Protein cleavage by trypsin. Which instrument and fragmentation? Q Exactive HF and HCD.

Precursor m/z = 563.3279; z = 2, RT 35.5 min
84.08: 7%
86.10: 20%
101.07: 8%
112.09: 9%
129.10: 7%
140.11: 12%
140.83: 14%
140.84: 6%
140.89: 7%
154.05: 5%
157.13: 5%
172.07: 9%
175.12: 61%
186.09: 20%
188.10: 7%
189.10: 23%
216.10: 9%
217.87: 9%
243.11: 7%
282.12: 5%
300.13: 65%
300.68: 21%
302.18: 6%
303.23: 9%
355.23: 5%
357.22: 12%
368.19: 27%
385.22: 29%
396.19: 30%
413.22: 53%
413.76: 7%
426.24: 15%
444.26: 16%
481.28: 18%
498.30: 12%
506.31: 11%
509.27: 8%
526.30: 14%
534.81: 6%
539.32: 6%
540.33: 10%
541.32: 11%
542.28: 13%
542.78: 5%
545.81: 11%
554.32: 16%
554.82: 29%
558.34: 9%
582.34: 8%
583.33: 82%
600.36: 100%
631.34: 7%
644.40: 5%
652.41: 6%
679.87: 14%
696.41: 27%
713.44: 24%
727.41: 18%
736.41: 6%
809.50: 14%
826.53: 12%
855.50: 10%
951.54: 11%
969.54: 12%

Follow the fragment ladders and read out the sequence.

The precursor is at m/z 563.3279, its charge is 2+, and its neutral mass is 1124.641 Da.

y series, C-terminal end first, starting from the mass of water plus a proton (19.018):
y1 175.12: +156.10 = R
y(n) 600.36: +425.24 = an unassigned stretch
y(n) 713.44: +113.08 = L/I
y(n) 826.53: +113.09 = L/I
From the final y ion to the whole peptide (MH+): 299.12 = an unassigned stretch

b series read N-terminus first; origin at a proton (1.007):
b(n) 172.07: +171.06 = tentatively G + N, order unknown
b(n) 300.13: +128.06 = Q
b(n) 413.22: +113.09 = L/I
b(n) 526.30: +113.08 = L/I
b(n) 951.54: +425.24 = an unassigned stretch
Interval from the last b ion to the full peptide (MH+ less H2O): 156.10 = R

Putting the steps together: [171.06 Da]QLL[425.24 Da]R. This is not a full sequence. L is written for L/I.

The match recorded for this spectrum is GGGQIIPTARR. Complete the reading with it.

- GGG: calculated 171.064, observed 171.06
- PTAR: calculated 425.239, observed 425.24
The whole peptide comes to 1124.641 Da, against 1124.641 measured.

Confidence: near certain
What each peak is:
600.36,y5
583.33,y5-NH3
300.13,b4
175.12,y1
413.22,b5
396.19,b5-NH3
554.82,prec-NH3²⁺
385.22,a5
696.41,y6-NH3
713.44,y6
300.68,y5²⁺
186.09,int GQ
86.10,L/I immonium
554.32,prec-H2O²⁺
426.24,int PTAR
526.30,b6
809.50,y7-NH3
498.30,a6
357.22,y6²⁺
826.53,y7
506.31,y9²⁺
951.54,b10
172.07,b3
112.09,R-NH3 immonium
582.34,y5-H2O
509.27,b6-NH3
101.07,Q immonium
243.11,int GGQ
413.76,y7²⁺
534.81,y10²⁺
355.23,int QII
282.12,b4-H2O